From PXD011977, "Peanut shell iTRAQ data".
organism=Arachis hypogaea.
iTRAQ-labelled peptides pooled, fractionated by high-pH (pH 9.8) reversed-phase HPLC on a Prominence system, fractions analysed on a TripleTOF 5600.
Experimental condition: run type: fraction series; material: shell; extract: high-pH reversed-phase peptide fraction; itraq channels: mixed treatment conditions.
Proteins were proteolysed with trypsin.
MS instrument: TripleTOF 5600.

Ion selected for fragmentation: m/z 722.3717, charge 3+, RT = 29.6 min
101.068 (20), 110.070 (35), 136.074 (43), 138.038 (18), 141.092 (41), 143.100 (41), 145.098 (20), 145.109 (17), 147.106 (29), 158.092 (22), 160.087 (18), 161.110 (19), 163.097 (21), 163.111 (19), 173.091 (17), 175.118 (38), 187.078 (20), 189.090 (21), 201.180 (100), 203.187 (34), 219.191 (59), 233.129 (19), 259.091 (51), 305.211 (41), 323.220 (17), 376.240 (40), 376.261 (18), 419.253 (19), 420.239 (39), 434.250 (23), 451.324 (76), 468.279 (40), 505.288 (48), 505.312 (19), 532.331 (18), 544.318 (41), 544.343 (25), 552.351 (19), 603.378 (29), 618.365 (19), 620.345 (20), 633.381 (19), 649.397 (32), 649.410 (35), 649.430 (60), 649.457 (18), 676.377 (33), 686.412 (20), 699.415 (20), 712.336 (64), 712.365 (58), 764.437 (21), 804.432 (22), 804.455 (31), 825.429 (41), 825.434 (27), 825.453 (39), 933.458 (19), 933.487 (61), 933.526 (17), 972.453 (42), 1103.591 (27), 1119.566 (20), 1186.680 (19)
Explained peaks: y1 at 175.118; y5 at 544.318; b1 at 376.240; b2 at 505.288; b3 at 618.365; b5 at 804.432; b6 at 933.487; b8 at 1103.591; y1-NH3 at 158.092; intact tag at 305.211
Matches: {"(itraq8)-AEIEGEIGMQQMGLQAR": "90%"}
Mods: an iTRAQ 8-plex tag on the N-terminus | Chemical formula: C83[13C]7H153N26[15N]O30S2 | Monoisotopic mass: 2164.0923 Da | Error: +0.4 ppm | Intensity explained: 18% | Bonds covered: 8 of 16 | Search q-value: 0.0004
Probably mixed in: (itraq8)-YEDLM(ox)AAGIIDPTK(itraq8) (3+, m/z 721.05): y3 at 649.410; b3 at 712.336; y4 at 764.437; b4 at 825.429; b5 at 972.453